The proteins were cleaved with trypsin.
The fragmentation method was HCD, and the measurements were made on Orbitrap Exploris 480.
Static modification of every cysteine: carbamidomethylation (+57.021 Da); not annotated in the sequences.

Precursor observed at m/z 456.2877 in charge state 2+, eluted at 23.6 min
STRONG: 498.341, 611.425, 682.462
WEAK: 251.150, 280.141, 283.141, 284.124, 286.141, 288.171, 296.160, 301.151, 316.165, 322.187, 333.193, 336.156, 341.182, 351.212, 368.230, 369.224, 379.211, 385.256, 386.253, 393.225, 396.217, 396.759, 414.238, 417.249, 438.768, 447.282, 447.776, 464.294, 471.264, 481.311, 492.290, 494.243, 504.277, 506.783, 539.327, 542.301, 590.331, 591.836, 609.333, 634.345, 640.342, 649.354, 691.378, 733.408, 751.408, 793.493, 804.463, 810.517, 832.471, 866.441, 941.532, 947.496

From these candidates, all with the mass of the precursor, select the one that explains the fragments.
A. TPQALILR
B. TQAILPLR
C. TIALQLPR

B - TQAILPLR.

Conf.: high, 99%
Matched peaks:
283.141: b(3)-H2O
284.124: b(3)-NH3
301.151: b(3)
368.230: y(3)-NH3
385.256: y(3)
414.238: b(4)
447.282: parent-H2O++
447.776: parent-NH3++
481.311: y(4)-NH3
498.341: y(4)
611.425: y(5)
682.462: y(6)
793.493: y(7)-NH3
810.517: y(7)
Probably co-isolated: ADVAAHITGTVWK (3+, m/z 456.91): b(3) 286.141, y(2) 333.193, y(5) 590.331, y(6) 691.378, y(7) 804.463